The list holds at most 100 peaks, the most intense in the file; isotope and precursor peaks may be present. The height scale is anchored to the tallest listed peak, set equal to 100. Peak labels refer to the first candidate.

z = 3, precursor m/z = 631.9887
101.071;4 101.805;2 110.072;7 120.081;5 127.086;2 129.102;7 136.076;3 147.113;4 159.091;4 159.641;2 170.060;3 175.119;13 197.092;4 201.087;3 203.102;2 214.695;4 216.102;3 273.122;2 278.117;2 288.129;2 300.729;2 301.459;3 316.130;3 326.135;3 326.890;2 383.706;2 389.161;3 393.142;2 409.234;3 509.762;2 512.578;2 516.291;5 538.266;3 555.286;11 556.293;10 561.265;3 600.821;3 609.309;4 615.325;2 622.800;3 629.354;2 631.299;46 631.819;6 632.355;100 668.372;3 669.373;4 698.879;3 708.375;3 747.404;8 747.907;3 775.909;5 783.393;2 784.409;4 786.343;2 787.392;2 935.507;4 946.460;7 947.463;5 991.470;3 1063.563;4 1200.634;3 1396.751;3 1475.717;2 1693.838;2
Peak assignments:
ion	m/z
y1	175.119
y3	409.234
y4	538.266
y5	609.309
y6	708.375
y8	935.507
y9	1063.563
y10	1200.634
y10++	600.821
y12	1396.751
y12++	698.879
y13++	747.404
y14++	775.909
b2-H2O	197.092
b3-H2O	326.135
imm(Q)	101.071
imm(H)	110.072
y13++ isotope	747.907
Proposed sequence: [Acetyl]-ATEGPPVHQVQVAEHPR 0.99
Precursor error: -2.7 ppm; Matched intensity: 21%; Backbone bonds with an ion: 11 of 16; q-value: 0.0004; Measured neutral mass: 1892.944 Da; Order not fixed by the main ion series: A1-E3, P6-V7, V10-Q11, H15-P16

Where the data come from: Biological source: Sus scrofa domesticus. Protease: trypsin. Mass spectrometer Q Exactive HF, fragmentation HCD.